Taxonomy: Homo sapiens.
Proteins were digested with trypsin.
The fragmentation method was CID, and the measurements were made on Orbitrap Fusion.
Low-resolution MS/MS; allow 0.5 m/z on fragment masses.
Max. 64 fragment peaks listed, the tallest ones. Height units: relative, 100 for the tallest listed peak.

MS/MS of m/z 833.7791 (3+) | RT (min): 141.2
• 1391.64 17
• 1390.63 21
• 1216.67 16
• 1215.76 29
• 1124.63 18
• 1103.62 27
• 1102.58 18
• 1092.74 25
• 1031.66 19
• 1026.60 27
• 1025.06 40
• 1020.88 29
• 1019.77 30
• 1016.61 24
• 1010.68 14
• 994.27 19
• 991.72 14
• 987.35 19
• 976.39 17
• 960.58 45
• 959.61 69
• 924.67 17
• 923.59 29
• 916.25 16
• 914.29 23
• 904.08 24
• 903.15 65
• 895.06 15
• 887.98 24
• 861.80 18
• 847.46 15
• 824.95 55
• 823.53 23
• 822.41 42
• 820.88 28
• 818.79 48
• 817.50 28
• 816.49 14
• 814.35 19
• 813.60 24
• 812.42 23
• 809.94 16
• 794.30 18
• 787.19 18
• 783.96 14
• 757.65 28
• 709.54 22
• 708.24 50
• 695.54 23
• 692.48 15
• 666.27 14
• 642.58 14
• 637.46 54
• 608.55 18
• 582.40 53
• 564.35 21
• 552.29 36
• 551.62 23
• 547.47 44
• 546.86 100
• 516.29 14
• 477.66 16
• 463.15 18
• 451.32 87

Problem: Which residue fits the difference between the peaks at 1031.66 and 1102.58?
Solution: With a residue mass of 71.04, alanine (A) matches the gap of 70.92.

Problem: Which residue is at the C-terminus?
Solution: Lysine (K)

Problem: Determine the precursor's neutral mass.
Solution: The value is 2498.315 Da, the product of (m/z − 1.00728) and 3.

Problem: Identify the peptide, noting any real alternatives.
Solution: {"[TMTpro]-ELNEAVAALC[Carbamidomethyl]GDQEIMK[TMTpro]": "99%"}

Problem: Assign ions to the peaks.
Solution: y1 451.32, b2 547.47, b8²⁺ 552.29, y2-H2O 564.35, y2 582.40, b9²⁺ 608.55, y3 695.54, b14²⁺ 903.15, b15²⁺ 959.61, b16²⁺ 1025.06, b7 1031.66, b8 1102.58, y7 1124.63, b9 1215.76, b9 iso1 1216.67

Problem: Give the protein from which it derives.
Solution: Centromere protein F (CENPF, P49454), residues 2267 to 2283.

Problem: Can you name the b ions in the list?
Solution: b2, b7, b8, b9, b14, b15 and b16.